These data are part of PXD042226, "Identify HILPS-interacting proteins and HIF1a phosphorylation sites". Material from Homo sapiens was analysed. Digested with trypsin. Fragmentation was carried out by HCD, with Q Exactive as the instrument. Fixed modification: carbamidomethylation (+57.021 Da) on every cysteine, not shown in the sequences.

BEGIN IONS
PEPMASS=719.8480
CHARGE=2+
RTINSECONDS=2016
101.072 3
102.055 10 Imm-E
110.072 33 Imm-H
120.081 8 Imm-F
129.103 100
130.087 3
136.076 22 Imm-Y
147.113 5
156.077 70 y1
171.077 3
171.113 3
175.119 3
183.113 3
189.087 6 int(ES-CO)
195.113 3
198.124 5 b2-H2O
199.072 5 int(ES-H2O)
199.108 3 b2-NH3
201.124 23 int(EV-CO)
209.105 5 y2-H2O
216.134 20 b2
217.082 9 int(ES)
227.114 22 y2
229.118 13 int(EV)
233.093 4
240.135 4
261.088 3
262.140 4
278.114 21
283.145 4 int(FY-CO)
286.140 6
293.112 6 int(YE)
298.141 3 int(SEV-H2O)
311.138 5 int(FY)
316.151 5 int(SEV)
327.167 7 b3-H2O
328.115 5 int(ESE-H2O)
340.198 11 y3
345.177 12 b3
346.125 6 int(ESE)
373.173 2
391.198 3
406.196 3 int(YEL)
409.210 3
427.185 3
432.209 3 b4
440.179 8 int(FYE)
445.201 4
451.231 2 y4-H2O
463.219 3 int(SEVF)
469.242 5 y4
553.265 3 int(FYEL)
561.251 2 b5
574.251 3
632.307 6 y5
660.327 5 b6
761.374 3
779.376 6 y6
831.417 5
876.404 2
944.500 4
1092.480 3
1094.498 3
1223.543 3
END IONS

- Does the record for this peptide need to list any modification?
  No modification to report.

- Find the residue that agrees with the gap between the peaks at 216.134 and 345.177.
  That is a gap of 129.043, so it matches glutamate (E) (residue mass 129.043).

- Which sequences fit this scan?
  SKESEVFYELAH [0.99]

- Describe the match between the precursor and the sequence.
  The deviation from the calculated m/z of 719.8461 is +2.7 ppm.

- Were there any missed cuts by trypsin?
  1 altogether: after K2.

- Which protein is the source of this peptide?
  Hypoxia-inducible factor 1-alpha (HIF1A, Q16665), residues 31 to 42.

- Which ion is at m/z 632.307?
  m/z 632.307, ion y5, the last 5 residues (YELAH), charge 1+.